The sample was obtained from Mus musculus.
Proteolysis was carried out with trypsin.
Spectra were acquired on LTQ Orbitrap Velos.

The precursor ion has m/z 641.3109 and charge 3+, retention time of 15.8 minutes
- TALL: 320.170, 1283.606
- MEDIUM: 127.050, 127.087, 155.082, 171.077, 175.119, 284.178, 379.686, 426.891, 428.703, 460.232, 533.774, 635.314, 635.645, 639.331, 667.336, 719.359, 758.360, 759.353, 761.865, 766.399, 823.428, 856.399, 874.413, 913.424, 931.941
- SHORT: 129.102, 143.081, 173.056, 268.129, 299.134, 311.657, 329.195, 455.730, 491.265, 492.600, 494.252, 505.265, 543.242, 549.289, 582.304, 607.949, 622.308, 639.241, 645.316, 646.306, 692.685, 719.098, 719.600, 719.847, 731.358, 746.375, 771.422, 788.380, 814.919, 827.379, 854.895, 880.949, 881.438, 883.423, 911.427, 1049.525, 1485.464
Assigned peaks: 175.119 y1+ +R, 646.306 y6+, 759.353 y7+ +P[+15.9949], 856.399 y8+ +P, 428.703 y8++, 913.424 y9+ +G, 1283.606 y13+, 854.895 y17++, 883.423 y18++ +G, 639.331 b6+, 320.170 b6++, 455.730 b9++ +P[+15.9949]GT, 505.265 b10++ +V, 533.774 b11++ +G, 582.304 b12++ +P, 667.336 b14++ +P[+15.9949]G, 874.413 b18++, 622.308 b6-NH3+, 311.657 b6-NH3++, 1049.525 b11-NH3+, 635.314 parent-H2O+++, 635.645 parent-NH3+++, 127.087 internal GP-CO, 143.081 internal P[+15.9949]G-CO, 155.082 internal GP, 171.077 internal P[+15.9949]G, 173.056 internal GD, 268.129 internal GPP[+15.9949]
Suggested sequence: RGPRGDP[+15.9949]GTVGPP[+15.9949]GPMGER (confidence 65%)